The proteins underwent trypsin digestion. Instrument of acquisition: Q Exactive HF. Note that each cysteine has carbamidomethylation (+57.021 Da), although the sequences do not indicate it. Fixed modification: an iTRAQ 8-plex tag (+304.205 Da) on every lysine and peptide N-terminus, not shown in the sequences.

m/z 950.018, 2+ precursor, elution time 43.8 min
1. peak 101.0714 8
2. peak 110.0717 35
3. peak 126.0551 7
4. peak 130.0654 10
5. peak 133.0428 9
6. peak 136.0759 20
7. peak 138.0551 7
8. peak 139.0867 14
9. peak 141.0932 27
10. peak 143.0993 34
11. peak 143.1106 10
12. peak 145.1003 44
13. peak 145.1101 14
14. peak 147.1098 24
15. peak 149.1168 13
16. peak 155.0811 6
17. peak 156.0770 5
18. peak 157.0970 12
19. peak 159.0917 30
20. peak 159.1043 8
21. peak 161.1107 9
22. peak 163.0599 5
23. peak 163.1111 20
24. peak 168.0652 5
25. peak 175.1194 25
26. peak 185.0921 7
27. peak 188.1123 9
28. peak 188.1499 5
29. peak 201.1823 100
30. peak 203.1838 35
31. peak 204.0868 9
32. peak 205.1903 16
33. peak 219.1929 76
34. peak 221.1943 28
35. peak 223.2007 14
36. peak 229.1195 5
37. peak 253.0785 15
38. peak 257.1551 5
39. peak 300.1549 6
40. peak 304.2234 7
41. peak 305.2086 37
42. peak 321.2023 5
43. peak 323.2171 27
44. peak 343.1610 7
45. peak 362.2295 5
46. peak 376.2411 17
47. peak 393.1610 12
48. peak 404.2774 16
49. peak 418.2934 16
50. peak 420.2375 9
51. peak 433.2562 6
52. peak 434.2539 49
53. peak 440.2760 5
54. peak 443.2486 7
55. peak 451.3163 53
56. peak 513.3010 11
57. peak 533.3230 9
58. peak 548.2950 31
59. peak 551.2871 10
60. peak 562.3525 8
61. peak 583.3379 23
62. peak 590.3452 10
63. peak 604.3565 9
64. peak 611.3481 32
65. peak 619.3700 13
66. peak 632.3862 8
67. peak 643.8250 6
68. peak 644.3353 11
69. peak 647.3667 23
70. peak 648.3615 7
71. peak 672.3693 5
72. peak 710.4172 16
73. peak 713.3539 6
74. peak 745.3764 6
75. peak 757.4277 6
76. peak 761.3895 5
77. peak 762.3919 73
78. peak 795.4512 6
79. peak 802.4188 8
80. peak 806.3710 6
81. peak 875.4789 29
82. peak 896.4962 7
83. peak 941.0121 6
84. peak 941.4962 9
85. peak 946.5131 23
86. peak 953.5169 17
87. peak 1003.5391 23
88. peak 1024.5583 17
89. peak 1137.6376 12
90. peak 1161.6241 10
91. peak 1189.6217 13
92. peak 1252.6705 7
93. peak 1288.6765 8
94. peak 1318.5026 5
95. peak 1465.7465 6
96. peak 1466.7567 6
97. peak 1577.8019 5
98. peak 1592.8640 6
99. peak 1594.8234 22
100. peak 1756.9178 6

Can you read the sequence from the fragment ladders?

The precursor at m/z 950.018 with charge 2+ has a neutral mass of 1898.021 Da.

The y-ion series, read from the C-terminus, with a start of 19.018 (water plus a proton):
y1 451.3163: +432.2985 = K(+304.21)
y2 611.3481: +160.0318 = C(+57.02)
y3 710.4172: +99.0691 = V
y4 896.4962: +186.0790 = W
y5 953.5169: +57.0207 = G
y6 1024.5583: +71.0414 = A
y7 1137.6376: +113.0793 = L/I
y8 1252.6705: +115.0329 = D
The gap from the last y ion to the whole peptide (MH+) is 646.36, which corresponds to an unassigned stretch

The b series is read from the N-terminus and starts from a proton (1.007):
b1 434.2539: +433.2466 = E with the terminal +304.21
b2 548.2950: +114.0411 = N
b3 647.3667: +99.0717 = V
b4 762.3919: +115.0252 = D
b5 875.4789: +113.0870 = L/I
b6 946.5131: +71.0342 = A
b7 1003.5391: +57.0260 = G
b8 1189.6217: +186.0826 = W
b9 1288.6765: +99.0548 = V
Beyond the last b ion, up to the whole peptide (MH+, less water): 592.34 = a gap consistent with C(+57.02) + K(+304.21)

Spectrum assigned to ENVDIAGWVCK (calc. 1898.018 Da). The mass differences alone cannot distinguish L from I.

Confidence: confident
Ion assignments: 451.3163: y1, 611.3481: y2, 710.4172: y3, 896.4962: y4, 953.5169: y5, 1024.5583: y6, 1137.6376: y7, 1252.6705: y8, 434.2539: b1, 548.2950: b2, 647.3667: b3, 762.3919: b4, 875.4789: b5, 946.5131: b6, 1003.5391: b7, 1189.6217: b8, 1288.6765: b9, 619.3700: a3, 1161.6241: a8, 941.0121: p-H2O^2, 941.4962: p-NH3^2, 300.1549: DIA internal, 133.0428: Imm-C(cam), 159.0917: Imm-W